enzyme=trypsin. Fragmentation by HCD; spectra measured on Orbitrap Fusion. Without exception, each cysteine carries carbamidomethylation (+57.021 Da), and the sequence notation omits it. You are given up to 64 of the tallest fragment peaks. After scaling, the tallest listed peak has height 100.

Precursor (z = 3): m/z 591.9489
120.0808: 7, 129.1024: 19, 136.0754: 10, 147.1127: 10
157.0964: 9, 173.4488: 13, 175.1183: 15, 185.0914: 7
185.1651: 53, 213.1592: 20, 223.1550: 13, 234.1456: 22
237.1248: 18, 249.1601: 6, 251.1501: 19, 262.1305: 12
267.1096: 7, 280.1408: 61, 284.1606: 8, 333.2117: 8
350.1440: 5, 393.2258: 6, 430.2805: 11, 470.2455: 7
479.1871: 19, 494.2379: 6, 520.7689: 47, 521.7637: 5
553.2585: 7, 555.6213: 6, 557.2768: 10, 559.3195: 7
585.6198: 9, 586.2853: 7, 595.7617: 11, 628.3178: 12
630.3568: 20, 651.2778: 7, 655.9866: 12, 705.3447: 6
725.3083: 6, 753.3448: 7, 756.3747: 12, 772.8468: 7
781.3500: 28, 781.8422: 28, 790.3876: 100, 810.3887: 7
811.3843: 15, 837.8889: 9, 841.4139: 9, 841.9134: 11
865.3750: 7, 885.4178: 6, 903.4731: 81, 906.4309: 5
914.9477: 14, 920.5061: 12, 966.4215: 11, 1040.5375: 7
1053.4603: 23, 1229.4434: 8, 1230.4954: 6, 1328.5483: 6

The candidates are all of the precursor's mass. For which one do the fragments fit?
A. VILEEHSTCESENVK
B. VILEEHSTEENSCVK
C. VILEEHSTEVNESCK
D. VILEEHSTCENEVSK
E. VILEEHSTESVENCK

Candidate D, VILEEHSTCENEVSK.

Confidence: high
Annotated peaks: y5-NH3++ 280.1408, a2+ 185.1651, y13++ 781.3500, y9+ 1053.4603, y2+ 234.1456, b2+ 213.1592, y1-H2O+ 129.1024, y10++ 595.7617, y8+ 966.4215, y1+ 147.1127, y14++ 837.8889, y3+ 333.2117, y7+ 865.3750, y11-H2O++ 651.2778, y6+ 705.3447
Looks chimeric with: AAHLCAEAALR, 2+, precursor 591.80. Ions: y1+ 175.1183, b4+ 393.2258, y4+ 430.2805, b5+ 553.2585, y5+ 559.3195, y6+ 630.3568, y7+ 790.3876, y8+ 903.4731, y9+ 1040.5375